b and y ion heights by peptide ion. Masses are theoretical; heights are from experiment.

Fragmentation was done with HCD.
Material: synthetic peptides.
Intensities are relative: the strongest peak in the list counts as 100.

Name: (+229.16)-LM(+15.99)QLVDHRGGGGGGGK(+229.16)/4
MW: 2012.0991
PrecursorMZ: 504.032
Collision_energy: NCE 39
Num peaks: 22
188.642 1 y1++
217.152 5 y2++
343.254 20 b1
356.867 3 y10+++
376.276 23 y1
395.209 3 y11+++
428.232 3 y12+++
433.297 14 y2
466.267 7 y9++
490.290 27 b2
534.797 100 y10++
547.340 3 y4
592.310 43 y11++
604.362 2 y5
618.348 29 b3
641.844 31 y12++
661.383 2 y6
698.386 6 y13++
718.405 2 y7
731.432 5 b4
762.416 1 y14++
775.426 6 y8

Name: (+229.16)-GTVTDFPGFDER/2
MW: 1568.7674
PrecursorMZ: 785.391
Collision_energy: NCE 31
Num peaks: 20
175.119 20 y1
287.192 4 b1
304.162 100 y2
388.239 9 b2
419.188 3 y3
487.308 11 b3
588.355 6 b4
623.278 2 y5
703.382 99 b5
720.331 13 y6
850.451 29 b6
867.400 86 y7
982.427 4 y8
1004.525 4 b8
1083.474 8 y9
1151.593 4 b9
1182.543 5 y10
1266.620 53 b10
1283.590 3 y11
1395.663 9 b11

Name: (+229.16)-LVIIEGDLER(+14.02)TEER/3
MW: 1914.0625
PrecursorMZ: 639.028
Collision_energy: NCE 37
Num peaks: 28
175.119 79 y1
304.162 32 y2
343.254 38 b1
352.688 21 y5++
417.209 3 y6++
433.204 4 y3
442.323 48 b2
473.751 100 y7++
531.265 4 y8++
534.252 19 y4
555.407 62 b3
559.775 30 y9++
668.491 27 b4
680.839 8 y11++
691.416 2 b10++
704.369 2 y5
737.381 16 y12++
741.940 2 b11++
786.915 26 y13++
797.533 11 b5
806.461 17 b12++
854.555 3 b6
870.983 25 b13++
946.495 3 y7
969.582 30 b7
1082.666 2 b8
1211.708 3 b9
1360.670 1 y11

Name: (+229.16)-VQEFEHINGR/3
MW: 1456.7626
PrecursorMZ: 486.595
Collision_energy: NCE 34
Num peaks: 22
175.119 11 y1
232.140 8 y2
298.667 64 y5++
329.239 22 b1
346.183 63 y3
363.188 5 y6++
436.722 7 y7++
457.297 36 b2
459.267 100 y4
500.258 34 b6++
565.273 2 y9++
586.340 82 b3
596.326 58 y5
613.822 2 b8++
642.333 2 b9++
725.369 19 y6
733.408 29 b4
862.451 51 b5
872.437 5 y7
999.510 2 b6
1001.480 2 y8
1129.538 1 y9

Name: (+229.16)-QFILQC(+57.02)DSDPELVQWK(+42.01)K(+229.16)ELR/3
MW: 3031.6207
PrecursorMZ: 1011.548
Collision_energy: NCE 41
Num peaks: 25
120.081 8 immonium F
175.119 28 y1
288.203 32 y2
358.229 89 b1
417.246 5 y3
472.808 4 y5++
505.297 100 b2
565.848 5 y6++
618.381 92 b3
629.877 10 y7++
679.411 4 y8++
731.465 47 b4
735.953 7 y9++
774.503 9 y4
849.001 32 y11++
859.524 25 b5
944.609 10 y5
1130.688 12 y6
1134.582 8 b7
1221.614 4 b8
1258.747 14 y7
1336.641 16 b9
1357.815 10 y8
1470.899 5 y9
1696.995 10 y11

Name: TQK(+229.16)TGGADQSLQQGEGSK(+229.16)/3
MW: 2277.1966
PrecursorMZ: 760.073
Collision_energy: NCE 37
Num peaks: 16
376.276 34 y1
463.308 21 y2
494.767 10 b8++
520.329 74 y3
558.796 10 b9++
587.371 16 b3
602.312 16 b10++
649.372 21 y4
706.393 100 y5
834.452 39 y6
873.499 13 b7
962.510 16 y7
988.526 23 b8
1075.594 7 y8
1116.585 8 b9
1203.617 13 b10

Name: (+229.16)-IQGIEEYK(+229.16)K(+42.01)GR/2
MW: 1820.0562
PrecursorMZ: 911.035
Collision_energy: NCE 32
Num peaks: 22
175.119 27 y1
232.140 10 y2
343.254 100 b1
471.313 52 b2
526.309 8 y6++
528.334 39 b3
641.418 24 b4
675.883 10 y9++
710.416 11 b8++
739.912 25 y10++
759.504 12 y4
770.461 27 b5
795.469 16 b9++
823.980 27 b10++
899.504 28 b6
922.567 42 y5
1051.610 29 y6
1062.567 9 b7
1180.652 22 y7
1293.736 10 y8
1350.758 43 y9
1478.816 36 y10

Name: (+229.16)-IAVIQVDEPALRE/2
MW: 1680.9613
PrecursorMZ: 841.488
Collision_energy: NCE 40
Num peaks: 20
304.162 7 y2
343.254 60 b1
414.291 90 b2
417.246 5 y3
488.283 2 y4
513.360 70 b3
585.336 100 y5
626.444 32 b4
714.378 62 y6
754.502 25 b5
767.961 1 b12++
829.405 6 y7
853.571 6 b6
928.473 5 y8
968.598 15 b7
1056.532 6 y9
1097.640 8 b8
1169.616 10 y10
1268.684 6 y11
1339.722 11 y12

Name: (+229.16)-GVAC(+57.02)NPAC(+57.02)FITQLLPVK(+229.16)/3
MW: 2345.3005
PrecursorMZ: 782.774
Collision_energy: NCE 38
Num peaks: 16
286.702 4 y3++
376.276 37 y1
386.260 2 b2
457.297 4 b3
475.344 6 y2
572.397 100 y3
617.328 4 b4
685.481 23 y4
731.371 44 b5
798.565 5 y5
899.461 22 b7
926.624 2 y6
1027.671 3 y7
1059.491 20 b8
1206.560 10 b9
1319.644 5 b10

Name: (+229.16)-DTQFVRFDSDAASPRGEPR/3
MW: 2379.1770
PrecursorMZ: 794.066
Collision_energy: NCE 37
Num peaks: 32
175.119 22 y1
272.172 100 y2
345.197 10 b1
356.198 3 y6++
399.714 2 y7++
446.245 2 b2
458.236 5 y4
470.752 41 y9++
488.774 4 b6++
528.265 5 y10++
562.309 1 b7++
571.781 10 y11++
574.303 8 b3
619.822 26 b8++
702.829 3 y13++
711.390 2 y6
720.852 28 b10++
721.372 26 b4
756.370 4 b11++
791.889 3 b12++
820.440 7 b5
835.405 6 b13++
883.931 1 b14++
940.496 7 y9
961.982 2 b15++
1018.501 3 y18++
1055.014 17 b17++
1055.523 16 y10
1103.540 5 b18++
1142.555 2 y11
1238.637 3 b8
1440.696 3 b10

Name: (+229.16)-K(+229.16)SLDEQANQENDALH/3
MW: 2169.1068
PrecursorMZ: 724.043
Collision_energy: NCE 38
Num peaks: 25
156.077 100 y1
269.161 14 y2
294.218 1 b1++
337.734 3 b2++
340.198 5 y3
394.276 4 b3++
451.789 37 b4++
455.225 2 y4
516.310 17 b5++
569.268 2 y5
580.340 29 b6++
587.428 4 b1
615.858 22 b7++
672.880 23 b8++
736.909 14 b9++
801.430 7 b10++
858.452 3 b11++
902.571 8 b4
915.965 16 b12++
951.484 3 b13++
1008.026 1 b14++
1031.614 3 b5
1159.672 3 b6
1230.709 3 b7
1344.752 2 b8

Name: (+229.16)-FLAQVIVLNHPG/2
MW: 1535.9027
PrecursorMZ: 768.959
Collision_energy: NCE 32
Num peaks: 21
173.092 44 y2
310.151 23 y3
377.239 10 b1
424.194 10 y4
490.323 14 b2
537.278 9 y5
561.360 15 b3
636.346 6 y6
682.916 68 b10++
689.418 39 b4
731.443 4 b11++
749.430 3 y7
788.487 100 b5
848.499 3 y8
901.571 99 b6
1000.639 95 b7
1047.595 5 y10
1113.723 67 b8
1160.679 4 y11
1227.766 95 b9
1364.825 10 b10